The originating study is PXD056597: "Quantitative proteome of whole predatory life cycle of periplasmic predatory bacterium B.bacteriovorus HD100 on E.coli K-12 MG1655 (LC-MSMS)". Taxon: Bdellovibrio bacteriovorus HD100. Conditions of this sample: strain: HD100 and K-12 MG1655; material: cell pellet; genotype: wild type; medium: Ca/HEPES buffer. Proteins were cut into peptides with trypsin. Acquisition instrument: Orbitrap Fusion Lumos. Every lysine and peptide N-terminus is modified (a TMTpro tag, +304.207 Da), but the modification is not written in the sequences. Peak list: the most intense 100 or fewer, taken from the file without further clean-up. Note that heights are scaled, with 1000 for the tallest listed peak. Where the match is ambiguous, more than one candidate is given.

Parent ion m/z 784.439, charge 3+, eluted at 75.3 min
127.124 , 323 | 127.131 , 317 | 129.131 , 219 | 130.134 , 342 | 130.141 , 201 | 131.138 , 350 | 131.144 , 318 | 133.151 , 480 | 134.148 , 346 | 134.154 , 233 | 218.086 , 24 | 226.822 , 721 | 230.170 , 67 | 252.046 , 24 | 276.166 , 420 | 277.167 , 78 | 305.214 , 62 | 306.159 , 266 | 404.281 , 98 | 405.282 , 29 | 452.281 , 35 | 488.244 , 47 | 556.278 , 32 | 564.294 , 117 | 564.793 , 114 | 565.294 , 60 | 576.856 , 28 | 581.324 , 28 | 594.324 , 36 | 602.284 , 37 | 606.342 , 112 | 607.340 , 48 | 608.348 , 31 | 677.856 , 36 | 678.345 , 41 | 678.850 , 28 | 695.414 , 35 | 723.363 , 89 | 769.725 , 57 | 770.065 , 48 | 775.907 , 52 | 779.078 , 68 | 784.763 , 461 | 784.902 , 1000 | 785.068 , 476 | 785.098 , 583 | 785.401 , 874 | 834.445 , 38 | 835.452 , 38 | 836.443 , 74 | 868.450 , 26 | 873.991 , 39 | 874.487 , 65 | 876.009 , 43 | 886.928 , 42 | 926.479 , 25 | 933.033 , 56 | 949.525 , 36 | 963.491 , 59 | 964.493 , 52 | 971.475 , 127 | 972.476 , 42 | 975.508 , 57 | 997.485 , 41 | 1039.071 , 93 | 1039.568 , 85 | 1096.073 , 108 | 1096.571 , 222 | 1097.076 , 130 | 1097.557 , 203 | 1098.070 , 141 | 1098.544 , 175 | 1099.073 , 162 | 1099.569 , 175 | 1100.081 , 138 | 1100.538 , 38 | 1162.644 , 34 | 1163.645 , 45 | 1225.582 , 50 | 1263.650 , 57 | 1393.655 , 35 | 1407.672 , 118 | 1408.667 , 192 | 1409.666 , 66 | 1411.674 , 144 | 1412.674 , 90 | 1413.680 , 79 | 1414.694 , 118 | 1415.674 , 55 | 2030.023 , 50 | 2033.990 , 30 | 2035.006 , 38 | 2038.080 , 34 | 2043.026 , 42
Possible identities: {"VSDVEELLQKNPDTR": "secure"}
Chemical formula: C89[13C]14H173N23[15N]4O34
Calculated mass: 2350.2989 Da
Source protein: Aspartate aminotransferase (B9G79_11495, A0A1Z3N9M2)
Position in protein: 118-132
Protein's organism: Bdellovibrio bacteriovorus
Neutral mass: 2350.295 Da
Residues the ladder does not order: S2-D3, V4-E5, Q9-K10, P12-D13, T14-R15
What each peak is: reporter ion at 127.124 | reporter ion at 127.131 | reporter ion at 129.131 | reporter ion at 130.134 | reporter ion at 130.141 | reporter ion at 131.138 | reporter ion at 131.144 | reporter ion at 133.151 | reporter ion at 134.148 | reporter ion at 134.154 | y2 at 276.166 | y2 isotope at 277.167 | intact tag at 305.214 | b1 at 404.281 | b1 isotope at 405.282 | y4 at 488.244 | y5 at 602.284 | b3 at 606.342 | b3 isotope at 607.340 | b3 2nd isotope at 608.348 | b5 at 834.445 | b5 isotope at 835.452 | b6 at 963.491 | b6 isotope at 964.493 | y7 at 1162.644 | y7 isotope at 1163.645